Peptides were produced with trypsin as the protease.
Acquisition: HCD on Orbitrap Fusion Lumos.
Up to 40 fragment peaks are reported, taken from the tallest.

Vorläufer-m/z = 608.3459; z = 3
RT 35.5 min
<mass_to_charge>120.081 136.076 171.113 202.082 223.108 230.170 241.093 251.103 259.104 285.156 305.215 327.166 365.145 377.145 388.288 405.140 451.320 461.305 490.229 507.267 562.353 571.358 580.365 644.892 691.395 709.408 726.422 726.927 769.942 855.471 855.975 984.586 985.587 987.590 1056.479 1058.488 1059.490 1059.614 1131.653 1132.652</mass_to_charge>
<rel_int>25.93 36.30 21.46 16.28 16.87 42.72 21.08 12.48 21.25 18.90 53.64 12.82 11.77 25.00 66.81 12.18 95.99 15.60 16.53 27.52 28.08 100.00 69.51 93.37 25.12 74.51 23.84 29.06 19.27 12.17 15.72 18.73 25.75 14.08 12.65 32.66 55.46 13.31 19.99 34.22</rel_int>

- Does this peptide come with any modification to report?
  Yes. Mods: a TMTpro tag on K7 and a TMTpro tag on K10.

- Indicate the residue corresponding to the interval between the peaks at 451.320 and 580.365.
  The spacing comes out at 129.045. That corresponds to glutamate (E), residue mass 129.043.

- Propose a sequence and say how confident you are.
  IGNSYFK[TMTpro]EEK[TMTpro]
Chance of being right: 99%

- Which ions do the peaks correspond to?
  * 571.358 = y4++
* 451.320 = y1
* 644.892 = y5++
* 709.408 = y3
* 580.365 = y2
* 305.215 = cleaved tag
* 136.076 = imm Y
* 726.927 = y6++ M+1
* 562.353 = y2-H2O
* 120.081 = imm F
* 691.395 = y3-H2O
* 726.422 = y6++
* 171.113 = b2
* 259.104 = internal GNS
* 241.093 = internal GNS-H2O
* 769.942 = y7++
* 285.156 = b3
* 223.108 = internal SY-CO
* 202.082 = internal NS
* 855.975 = y9++ M+1
* 251.103 = internal SY
* 855.471 = y9++
* 365.145 = internal NSY

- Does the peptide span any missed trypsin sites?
  1 found, after K7.

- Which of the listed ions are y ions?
  y1, y2, y3, y4, y5, y6, y7 and y9.